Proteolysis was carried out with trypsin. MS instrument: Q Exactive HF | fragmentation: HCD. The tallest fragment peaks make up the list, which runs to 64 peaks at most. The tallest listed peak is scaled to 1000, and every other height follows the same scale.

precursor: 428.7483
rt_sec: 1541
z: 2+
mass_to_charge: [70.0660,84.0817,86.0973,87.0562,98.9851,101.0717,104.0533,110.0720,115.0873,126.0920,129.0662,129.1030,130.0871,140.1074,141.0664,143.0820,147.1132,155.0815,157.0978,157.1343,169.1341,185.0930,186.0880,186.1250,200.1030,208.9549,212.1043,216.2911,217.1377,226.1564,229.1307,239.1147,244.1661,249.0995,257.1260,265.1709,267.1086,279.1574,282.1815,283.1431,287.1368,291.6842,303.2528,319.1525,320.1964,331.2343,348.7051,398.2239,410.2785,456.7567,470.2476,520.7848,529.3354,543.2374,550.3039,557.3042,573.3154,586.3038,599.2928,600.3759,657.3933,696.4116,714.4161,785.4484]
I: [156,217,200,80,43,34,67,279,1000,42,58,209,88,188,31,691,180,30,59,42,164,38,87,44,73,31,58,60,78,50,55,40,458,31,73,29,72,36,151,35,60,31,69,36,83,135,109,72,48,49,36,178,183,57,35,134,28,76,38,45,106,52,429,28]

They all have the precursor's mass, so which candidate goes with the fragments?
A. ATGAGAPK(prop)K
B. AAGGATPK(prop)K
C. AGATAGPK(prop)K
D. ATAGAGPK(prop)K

B, that is, AAGGATPK(prop)K. Matched b and y fragment ions: 3 for A, 11 for B, 6 for C and 3 for D.

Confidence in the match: 90%
Assignments: 147.1132 y1, 331.2343 y2, 529.3354 y4, 265.1709 y4(2+), 600.3759 y5, 657.3933 y6, 714.4161 y7, 785.4484 y8, 143.0820 b2, 200.1030 b3, 257.1260 b4, 129.1030 y1-H2O, 130.0871 y1-NH3, 410.2785 y3-H2O, 291.6842 y5-H2O(2+), 320.1964 y6-H2O(2+), 696.4116 y7-H2O, 348.7051 y7-H2O(2+), 239.1147 b4-H2O, 115.0873 a2, 229.1307 a4, 101.0717 int(AG-CO), 129.0662 int(AG), 186.0880 int(AGG), 282.1815 int(PK(prop)), 287.1368 int(GGAT), 70.0660 imm. P, 84.0817 imm. K-NH3